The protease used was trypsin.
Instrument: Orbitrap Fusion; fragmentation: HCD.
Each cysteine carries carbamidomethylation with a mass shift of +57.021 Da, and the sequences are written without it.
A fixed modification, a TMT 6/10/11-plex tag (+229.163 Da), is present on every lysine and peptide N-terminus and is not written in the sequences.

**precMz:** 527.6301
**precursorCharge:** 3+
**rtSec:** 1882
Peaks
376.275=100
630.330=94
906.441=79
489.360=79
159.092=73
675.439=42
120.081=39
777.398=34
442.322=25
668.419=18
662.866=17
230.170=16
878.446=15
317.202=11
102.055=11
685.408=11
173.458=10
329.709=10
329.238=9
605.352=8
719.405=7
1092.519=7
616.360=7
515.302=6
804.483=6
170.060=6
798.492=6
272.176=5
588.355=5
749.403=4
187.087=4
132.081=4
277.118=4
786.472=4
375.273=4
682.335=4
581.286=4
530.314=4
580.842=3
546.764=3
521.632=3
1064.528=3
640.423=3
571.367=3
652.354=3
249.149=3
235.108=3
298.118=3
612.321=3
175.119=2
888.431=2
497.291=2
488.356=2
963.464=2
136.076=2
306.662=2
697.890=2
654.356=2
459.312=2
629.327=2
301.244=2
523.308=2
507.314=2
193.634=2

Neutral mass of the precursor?
With 1.00728 as the proton mass, (m/z − 1.00728) × 3 = 1579.868 Da.

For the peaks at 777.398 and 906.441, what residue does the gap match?
It works out to 129.043, which fits glutamate (E) (residue mass 129.043).

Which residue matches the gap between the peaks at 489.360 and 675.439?
The two peaks differ by 186.079; this matches tryptophan (W), residue mass 186.079.

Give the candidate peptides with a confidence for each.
{"SPTDFEWLK": 0.99}

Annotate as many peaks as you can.
y1 376.28 | b4 630.33 | b6 906.44 | y2 489.36 | Imm-W 159.09 | y3 675.44 | Imm-F 120.08 | b5 777.40 | tag ion 230.17 | a6 878.45 | b1 317.20 | Imm-E 102.06 | y3-NH3 2+ 329.71 | b7 1092.52 | b3 515.30 | y4 804.48 | a5 749.40 | internal FE 277.12 | y4-H2O 786.47 | a7 1064.53 | b4-H2O 612.32 | b6-H2O 888.43 | b3-H2O 497.29

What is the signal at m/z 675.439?
Ion: y3. m/z: 675.439. Corresponds to the last 3 residues (WLK), charge 1+.

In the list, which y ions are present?
y1, y2, y3 and y4.

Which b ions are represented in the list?
b1, b3, b4, b5, b6 and b7.